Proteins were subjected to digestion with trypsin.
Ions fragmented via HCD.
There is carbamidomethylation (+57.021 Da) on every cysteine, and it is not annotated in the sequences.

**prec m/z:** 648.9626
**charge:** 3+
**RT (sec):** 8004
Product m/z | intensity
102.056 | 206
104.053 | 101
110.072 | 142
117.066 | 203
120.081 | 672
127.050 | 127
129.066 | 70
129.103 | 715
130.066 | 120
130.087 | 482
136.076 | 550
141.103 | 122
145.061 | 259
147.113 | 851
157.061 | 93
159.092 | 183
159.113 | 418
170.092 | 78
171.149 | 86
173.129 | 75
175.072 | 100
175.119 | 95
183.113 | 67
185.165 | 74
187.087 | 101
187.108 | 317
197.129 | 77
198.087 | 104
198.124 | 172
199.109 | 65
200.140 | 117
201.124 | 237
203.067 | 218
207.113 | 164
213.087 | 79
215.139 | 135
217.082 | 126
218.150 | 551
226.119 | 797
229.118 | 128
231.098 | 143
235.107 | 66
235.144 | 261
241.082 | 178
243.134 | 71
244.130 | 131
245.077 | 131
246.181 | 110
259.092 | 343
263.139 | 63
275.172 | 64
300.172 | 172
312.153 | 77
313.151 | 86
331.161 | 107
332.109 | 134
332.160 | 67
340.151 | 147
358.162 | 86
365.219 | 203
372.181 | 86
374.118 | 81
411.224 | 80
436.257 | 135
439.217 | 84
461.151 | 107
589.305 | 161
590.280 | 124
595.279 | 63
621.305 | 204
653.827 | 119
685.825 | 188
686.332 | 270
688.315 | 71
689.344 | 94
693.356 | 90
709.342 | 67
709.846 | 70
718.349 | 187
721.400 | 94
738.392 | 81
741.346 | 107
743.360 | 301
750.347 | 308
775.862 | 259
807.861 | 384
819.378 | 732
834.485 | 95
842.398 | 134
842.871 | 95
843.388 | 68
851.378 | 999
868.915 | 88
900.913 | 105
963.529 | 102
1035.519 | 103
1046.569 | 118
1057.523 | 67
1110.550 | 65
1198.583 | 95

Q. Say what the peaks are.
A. Imm-E at 102.06, Imm-M at 104.05, a2 at 117.07, Imm-F at 120.08, b2-H2O at 127.05, y1-H2O at 129.10, y1-NH3 at 130.09, b2 at 145.06, y1 at 147.11, SV-CO internal at 159.11, SD-CO internal at 175.07, y3++ at 183.11, SV internal at 187.11, y2-H2O at 200.14, y2-NH3 at 201.12, SD internal at 203.07, EL-CO internal at 215.14, DE-CO internal at 217.08, y2 at 218.15, b3-H2O at 226.12, EE-CO internal at 231.10, EE-H2O internal at 241.08, EL internal at 243.13, b3 at 244.13, DE internal at 245.08, EE internal at 259.09, b4-H2O at 313.15, b4 at 331.16, SDE internal at 332.11, y3 at 365.22, DEE internal at 374.12, y4 at 436.26, SDEE internal at 461.15, y10-CH4SO++ at 589.31, y10++ at 621.31, y11-CH4SO++ at 653.83, y11++ at 685.83, y11++ M+1 at 686.33, y12-CH4SO++ at 718.35, y6 at 721.40, y12-H2O++ at 741.35, y12++ at 750.35, y13-CH4SO++ at 775.86, y13++ at 807.86, y14-CH4SO++ at 819.38, y7 at 834.49, y14-NH3++ at 842.87, y14++ at 851.38, y15-CH4SO++ at 868.92, y15++ at 900.91, y8 at 963.53, y9-CH4SO at 1046.57

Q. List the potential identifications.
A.
1) GSVSDEEMM(+15.99)ELREAFAK (0.85)
2) GSVSDEEM(+15.99)MELREAFAK (0.15)

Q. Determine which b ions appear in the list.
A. b2, b3 and b4.